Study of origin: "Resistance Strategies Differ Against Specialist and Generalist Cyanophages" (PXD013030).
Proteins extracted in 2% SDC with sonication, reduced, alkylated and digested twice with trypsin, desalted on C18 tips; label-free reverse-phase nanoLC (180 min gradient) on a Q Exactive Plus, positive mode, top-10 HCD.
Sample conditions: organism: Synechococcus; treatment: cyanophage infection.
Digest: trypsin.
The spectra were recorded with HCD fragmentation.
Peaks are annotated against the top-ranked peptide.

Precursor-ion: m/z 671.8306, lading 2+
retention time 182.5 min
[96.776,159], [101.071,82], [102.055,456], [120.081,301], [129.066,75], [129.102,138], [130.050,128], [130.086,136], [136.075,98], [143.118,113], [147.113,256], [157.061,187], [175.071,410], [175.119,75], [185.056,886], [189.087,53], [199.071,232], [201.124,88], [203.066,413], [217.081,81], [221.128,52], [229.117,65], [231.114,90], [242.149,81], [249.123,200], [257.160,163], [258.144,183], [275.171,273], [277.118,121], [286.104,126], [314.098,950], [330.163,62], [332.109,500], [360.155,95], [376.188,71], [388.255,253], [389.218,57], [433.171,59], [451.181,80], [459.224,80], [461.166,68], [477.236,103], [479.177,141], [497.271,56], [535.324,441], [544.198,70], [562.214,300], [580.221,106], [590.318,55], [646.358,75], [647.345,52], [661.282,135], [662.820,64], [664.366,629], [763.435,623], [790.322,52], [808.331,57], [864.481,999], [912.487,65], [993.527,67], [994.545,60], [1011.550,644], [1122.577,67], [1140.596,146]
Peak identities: 864.481 is y7; 664.366 is y5; 763.435 is y6; 102.055 is imm. E; 535.324 is y4; 120.081 is imm. F; 562.214 is b5-H2O; 275.171 is y2; 147.113 is y1; 388.255 is y3; 199.071 is SE-H2O internal; 249.123 is EF-CO internal; 258.144 is y2-NH3; 257.160 is y2-H2O; 479.177 is b4; 129.102 is y1-H2O; 130.086 is y1-NH3; 661.282 is b6-H2O; 277.118 is EF internal; 580.221 is b5; 477.236 is TVEF internal; 136.075 is imm. Y; 201.124 is TV internal; 101.071 is imm. Q; 217.081 is SE internal; 242.149 is LQ internal; 451.181 is a4; 646.358 is y5-H2O; 376.188 is VEF internal; 461.166 is b4-H2O; 229.117 is VE internal; 662.820 is precursor-H2O^2+; 330.163 is TVE internal; 808.331 is b7; 389.218 is FLQ internal; 189.087 is SE-CO internal; 790.322 is b7-H2O; 647.345 is y5-NH3
Match: (+42.01)-GSEYTVEFLQK (fairly confident, 85%)
Theoretical neutral mass: 1341.6452 Da
Precursor mass error: +1.0 ppm
Explained intensity: 57%
Neutral mass: 1341.647 Da